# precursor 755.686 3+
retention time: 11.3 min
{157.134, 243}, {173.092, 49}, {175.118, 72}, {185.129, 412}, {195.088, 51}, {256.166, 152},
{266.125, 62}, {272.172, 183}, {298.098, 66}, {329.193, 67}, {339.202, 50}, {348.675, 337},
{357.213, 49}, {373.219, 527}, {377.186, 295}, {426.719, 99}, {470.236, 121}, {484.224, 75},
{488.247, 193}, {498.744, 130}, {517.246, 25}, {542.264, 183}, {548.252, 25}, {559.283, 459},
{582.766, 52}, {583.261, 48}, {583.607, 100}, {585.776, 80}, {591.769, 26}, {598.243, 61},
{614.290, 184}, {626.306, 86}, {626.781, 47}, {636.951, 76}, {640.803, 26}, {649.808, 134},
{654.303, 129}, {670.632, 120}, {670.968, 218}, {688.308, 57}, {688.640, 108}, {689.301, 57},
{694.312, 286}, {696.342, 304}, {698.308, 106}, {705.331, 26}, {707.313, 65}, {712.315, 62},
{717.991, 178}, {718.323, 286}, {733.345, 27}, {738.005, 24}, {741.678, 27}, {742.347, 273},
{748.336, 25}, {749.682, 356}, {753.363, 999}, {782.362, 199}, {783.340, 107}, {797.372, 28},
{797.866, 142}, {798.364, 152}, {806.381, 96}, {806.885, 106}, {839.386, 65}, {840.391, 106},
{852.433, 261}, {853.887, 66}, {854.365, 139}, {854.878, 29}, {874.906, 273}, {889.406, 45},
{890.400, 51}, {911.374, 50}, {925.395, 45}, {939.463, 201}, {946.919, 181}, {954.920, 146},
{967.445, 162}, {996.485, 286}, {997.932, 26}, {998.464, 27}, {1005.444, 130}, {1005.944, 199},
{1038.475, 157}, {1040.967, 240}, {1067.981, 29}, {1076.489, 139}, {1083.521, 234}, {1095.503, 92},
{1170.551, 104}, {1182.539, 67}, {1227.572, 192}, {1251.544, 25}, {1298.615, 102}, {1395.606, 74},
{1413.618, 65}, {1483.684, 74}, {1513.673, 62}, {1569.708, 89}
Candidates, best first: {"IAATC(cam)HQGQAGSSGSVGHADTPR": "99%"}
Modifications: carbamidomethylation on C5 | Chemical formula: C90H145N33O34S | Calculated mass: 2264.0352 Da | Explained intensity: 90% | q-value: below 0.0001 | Protein match: Lysis protein (GPY51_05715, A0A6L9JGF1) | Residues the ladder does not order: none
Interpreted peaks: {"a2": 157.134, "AT internal": 173.092, "y1": 175.118, "b2": 185.129, "GH internal": 195.088, "b3": 256.166, "HQ internal": 266.125, "y2": 272.172, "C(cam)H internal": 298.098, "b4-H2O": 339.202, "y6++": 348.675, "b4": 357.213, "y3": 373.219, "y7++": 377.186, "y8++": 426.719, "y9++": 470.236, "b9++": 484.224, "y4": 488.247, "y10++": 498.744, "b5": 517.246, "y11++": 542.264, "b11++": 548.252, "y5": 559.283, "b12-H2O++": 582.766, "b12-NH3++": 583.261, "y12++": 585.776, "b12++": 591.769, "y13++": 614.290, "a6": 626.306, "y14-H2O++": 640.803, "y14++": 649.808, "b6": 654.303, "y20+++": 670.632, "y20+++ isotope": 670.968, "y21+++": 694.312, "y6": 696.342, "b15-H2O++": 698.308, "b15++": 707.313, "y22+++": 717.991, "y22+++ isotope": 718.323, "y16-H2O++": 733.345, "y16++": 742.347, "b16-NH3++": 748.336, "precursor-H2O+++": 749.682, "y7": 753.363, "b7": 782.362, "y17-H2O++": 797.372, "y17-NH3++": 797.866, "y17-NH3++ isotope": 798.364, "y17++": 806.381, "y17++ isotope": 806.885, "b8": 839.386, "y8": 852.433, "b18++": 853.887, "y18++": 874.906, "b19++": 889.406, "y9": 939.463, "b20++": 946.919, "y19++": 954.920, "b9": 967.445, "y10": 996.485, "y20++": 1005.444, "y20++ isotope": 1005.944, "b10": 1038.475, "y21++": 1040.967, "y22++": 1076.489, "y11": 1083.521, "b11": 1095.503, "y12": 1170.551, "b12": 1182.539, "y13": 1227.572, "b13-H2O": 1251.544, "y14": 1298.615, "b15-H2O": 1395.606, "b15": 1413.618, "y16": 1483.684, "b17": 1569.708}

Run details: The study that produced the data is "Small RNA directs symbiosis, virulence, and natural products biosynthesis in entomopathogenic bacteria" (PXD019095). The sample comes from Photorhabdus laumondii. The peptides result from digestion with trypsin. Tandem mass spectra were obtained on Q Exactive.